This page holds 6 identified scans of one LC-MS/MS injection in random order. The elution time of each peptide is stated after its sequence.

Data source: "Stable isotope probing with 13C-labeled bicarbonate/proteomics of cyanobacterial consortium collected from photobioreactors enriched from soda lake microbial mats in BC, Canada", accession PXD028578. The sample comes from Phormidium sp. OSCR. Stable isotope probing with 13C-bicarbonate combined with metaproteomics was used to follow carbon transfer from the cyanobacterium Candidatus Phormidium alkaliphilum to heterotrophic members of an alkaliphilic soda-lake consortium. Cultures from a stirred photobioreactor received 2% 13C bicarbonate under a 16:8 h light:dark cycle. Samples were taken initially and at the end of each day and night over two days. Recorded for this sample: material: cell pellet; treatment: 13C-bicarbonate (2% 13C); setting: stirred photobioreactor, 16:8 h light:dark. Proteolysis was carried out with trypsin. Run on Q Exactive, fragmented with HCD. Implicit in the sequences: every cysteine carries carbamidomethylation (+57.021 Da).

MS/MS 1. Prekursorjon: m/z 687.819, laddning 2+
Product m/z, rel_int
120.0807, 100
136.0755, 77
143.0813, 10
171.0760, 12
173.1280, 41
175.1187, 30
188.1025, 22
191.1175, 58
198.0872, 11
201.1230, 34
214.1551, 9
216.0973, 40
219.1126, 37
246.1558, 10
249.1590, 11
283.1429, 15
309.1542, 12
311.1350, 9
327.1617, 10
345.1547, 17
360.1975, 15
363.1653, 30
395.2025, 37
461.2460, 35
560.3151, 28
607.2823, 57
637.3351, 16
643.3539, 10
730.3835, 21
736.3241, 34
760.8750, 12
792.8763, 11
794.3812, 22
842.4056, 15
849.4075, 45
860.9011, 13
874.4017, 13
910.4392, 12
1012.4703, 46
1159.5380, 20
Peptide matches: {"NTFYIEPDYGR": 0.99}
Explained peaks:
* 120.0807 = F immonium
* 136.0755 = Y immonium
* 175.1187 = y1
* 188.1025 = a2
* 198.0872 = b2-H2O
* 216.0973 = b2
* 345.1547 = b3-H2O
* 363.1653 = b3
* 395.2025 = y3
* 607.2823 = y5
* 736.3241 = y6
* 849.4075 = y7
* 1012.4703 = y8
* 1159.5380 = y9
Likely interfering peptide: AFEPTQAEETYSM(+15.99)VTANR, charge 3, m/z 687.65; its peaks: b2 219.1126, y3 360.1975, y4 461.2460, y5 560.3151, y7 794.3812
Retention time: 122.3 min

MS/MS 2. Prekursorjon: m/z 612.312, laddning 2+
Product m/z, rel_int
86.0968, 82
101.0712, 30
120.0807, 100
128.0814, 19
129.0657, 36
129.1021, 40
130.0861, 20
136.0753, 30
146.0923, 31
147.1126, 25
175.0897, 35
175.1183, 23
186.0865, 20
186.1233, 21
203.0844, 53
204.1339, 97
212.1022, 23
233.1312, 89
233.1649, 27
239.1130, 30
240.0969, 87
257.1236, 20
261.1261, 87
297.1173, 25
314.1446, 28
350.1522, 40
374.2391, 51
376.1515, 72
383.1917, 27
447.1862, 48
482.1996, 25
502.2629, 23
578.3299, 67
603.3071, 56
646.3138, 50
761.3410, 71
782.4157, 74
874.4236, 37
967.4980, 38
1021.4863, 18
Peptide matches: {"QQGQGFGFGLGK": 0.99}
Explained peaks:
* 86.0968 = L/I immonium
* 101.0712 = a1
* 120.0807 = F immonium
* 129.1021 = y1-H2O
* 130.0861 = y1-NH3
* 147.1126 = y1
* 186.0865 = int. QG
* 186.1233 = y2-H2O
* 204.1339 = y2
* 239.1130 = b2-H2O
* 240.0969 = b2-NH3
* 257.1236 = b2
* 297.1173 = b3-NH3
* 314.1446 = b3
* 374.2391 = y4
* 482.1996 = b5-NH3
* 578.3299 = y6
* 603.3071 = precursor-H2O²⁺
* 782.4157 = y8
* 967.4980 = y10
Retention time: 112.6 min

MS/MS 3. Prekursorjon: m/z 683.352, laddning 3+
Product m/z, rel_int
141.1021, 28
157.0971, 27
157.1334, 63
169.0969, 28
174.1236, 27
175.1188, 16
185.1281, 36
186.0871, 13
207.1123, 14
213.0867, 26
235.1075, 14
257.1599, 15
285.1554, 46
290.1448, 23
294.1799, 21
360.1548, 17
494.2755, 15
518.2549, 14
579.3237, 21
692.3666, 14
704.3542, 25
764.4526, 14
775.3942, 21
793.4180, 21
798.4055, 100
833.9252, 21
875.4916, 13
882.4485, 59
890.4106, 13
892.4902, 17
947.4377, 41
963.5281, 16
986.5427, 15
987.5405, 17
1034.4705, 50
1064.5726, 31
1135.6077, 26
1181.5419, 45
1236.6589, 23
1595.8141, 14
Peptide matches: {"VGQPAPDFTATAVVDREFK": 0.99}
Explained peaks:
* 141.1021 = int. PA-CO
* 157.0971 = b2
* 169.0969 = int. PA
* 186.0871 = int. GQ
* 213.0867 = int. PD
* 257.1599 = a3
* 285.1554 = b3
* 294.1799 = y2
* 360.1548 = int. PDF
* 579.3237 = y4
* 692.3666 = y12²⁺
* 793.4180 = y6
* 798.4055 = y14²⁺
* 833.9252 = y15²⁺
* 882.4485 = y16²⁺
* 892.4902 = y7
* 963.5281 = y8
* 1064.5726 = y9
* 1135.6077 = y10
* 1236.6589 = y11
* 1595.8141 = y14
Retention time: 134.7 min

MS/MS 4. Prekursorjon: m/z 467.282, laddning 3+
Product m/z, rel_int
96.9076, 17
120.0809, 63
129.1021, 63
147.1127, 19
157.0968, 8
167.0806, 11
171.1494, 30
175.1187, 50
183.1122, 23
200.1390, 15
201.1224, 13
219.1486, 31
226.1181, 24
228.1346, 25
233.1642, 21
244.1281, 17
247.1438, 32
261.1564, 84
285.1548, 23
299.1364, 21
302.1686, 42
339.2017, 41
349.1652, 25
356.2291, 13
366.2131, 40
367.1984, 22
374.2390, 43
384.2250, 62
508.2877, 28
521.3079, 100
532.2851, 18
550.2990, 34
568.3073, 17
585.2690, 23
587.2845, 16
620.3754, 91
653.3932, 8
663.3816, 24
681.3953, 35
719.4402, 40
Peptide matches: {"QVGVPSLVVFLNK": 0.95, "QVGVPSIVVFLNK": 0.05}
The sequence fits with Ile and with Leu.
Explained peaks for the leading candidate:
* 120.0809 = F immonium
* 129.1021 = y1-H2O
* 147.1127 = y1
* 157.0968 = int. VG
* 183.1122 = int. SL-H2O
* 200.1390 = a2
* 201.1224 = int. SL
* 219.1486 = int. VF-CO
* 228.1346 = b2
* 244.1281 = y2-NH3
* 247.1438 = int. VF
* 261.1564 = y2
* 285.1548 = b3
* 356.2291 = y3-H2O
* 366.2131 = b4-H2O
* 367.1984 = b4-NH3
* 374.2390 = y3
* 384.2250 = b4
* 521.3079 = y4
* 550.2990 = b6-H2O
* 568.3073 = b6
* 620.3754 = y5
* 653.3932 = a7
* 663.3816 = b7-H2O
* 681.3953 = b7
* 719.4402 = y6
Retention time: 185.1 min

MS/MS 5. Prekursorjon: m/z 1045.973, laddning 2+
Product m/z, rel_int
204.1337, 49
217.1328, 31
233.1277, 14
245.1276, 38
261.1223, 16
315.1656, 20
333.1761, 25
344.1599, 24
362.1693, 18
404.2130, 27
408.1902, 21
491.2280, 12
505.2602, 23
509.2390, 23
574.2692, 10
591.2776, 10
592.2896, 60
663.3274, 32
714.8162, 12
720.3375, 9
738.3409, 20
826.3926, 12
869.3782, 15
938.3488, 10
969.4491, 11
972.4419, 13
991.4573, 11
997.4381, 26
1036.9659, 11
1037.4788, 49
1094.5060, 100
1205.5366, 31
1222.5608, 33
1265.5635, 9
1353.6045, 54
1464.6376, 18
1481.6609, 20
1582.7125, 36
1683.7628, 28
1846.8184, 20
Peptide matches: {"FPYTTQMQGPNYASTAEGK": 0.90}
Explained peaks:
* 204.1337 = y2
* 217.1328 = a2
* 233.1277 = int. PY-CO
* 245.1276 = b2
* 261.1223 = int. PY
* 315.1656 = y3-H2O
* 333.1761 = y3
* 344.1599 = int. PYT-H2O
* 362.1693 = int. PYT
* 404.2130 = y4
* 408.1902 = b3
* 491.2280 = b4-H2O
* 505.2602 = y5
* 509.2390 = b4
* 591.2776 = int. PYTTQ
* 592.2896 = y6
* 663.3274 = y7
* 720.3375 = b6-H2O
* 738.3409 = b6
* 826.3926 = y8
* 869.3782 = b7
* 969.4491 = a8
* 972.4419 = y18²⁺
* 997.4381 = b8
* 1036.9659 = precursor-H2O²⁺
* 1037.4788 = y10
* 1094.5060 = y11
* 1205.5366 = y12-NH3
* 1222.5608 = y12
* 1265.5635 = b11
* 1353.6045 = y13
* 1464.6376 = y14-NH3
* 1481.6609 = y14
* 1582.7125 = y15
* 1683.7628 = y16
* 1846.8184 = y17
Retention time: 120.4 min

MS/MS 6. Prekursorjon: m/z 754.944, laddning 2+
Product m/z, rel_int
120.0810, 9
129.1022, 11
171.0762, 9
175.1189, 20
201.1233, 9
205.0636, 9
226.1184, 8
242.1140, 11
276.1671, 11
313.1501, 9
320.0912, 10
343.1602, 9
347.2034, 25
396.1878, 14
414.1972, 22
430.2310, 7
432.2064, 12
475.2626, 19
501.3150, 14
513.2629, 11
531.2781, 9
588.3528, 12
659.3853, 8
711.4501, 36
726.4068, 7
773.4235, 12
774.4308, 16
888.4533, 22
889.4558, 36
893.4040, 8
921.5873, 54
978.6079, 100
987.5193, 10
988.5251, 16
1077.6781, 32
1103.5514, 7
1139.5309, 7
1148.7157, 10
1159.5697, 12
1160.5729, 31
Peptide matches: {"TSATAVGPIPLPTKR": 0.99}
Explained peaks:
* 171.0762 = b2-H2O
* 175.1189 = y1
* 242.1140 = b3-H2O
* 343.1602 = b4-H2O
* 414.1972 = b5-H2O
* 432.2064 = b5
* 501.3150 = y4
* 513.2629 = b6-H2O
* 531.2781 = b6
* 711.4501 = y6
* 921.5873 = y8
* 978.6079 = y9
* 1077.6781 = y10
* 1148.7157 = y11
Retention time: 104.1 min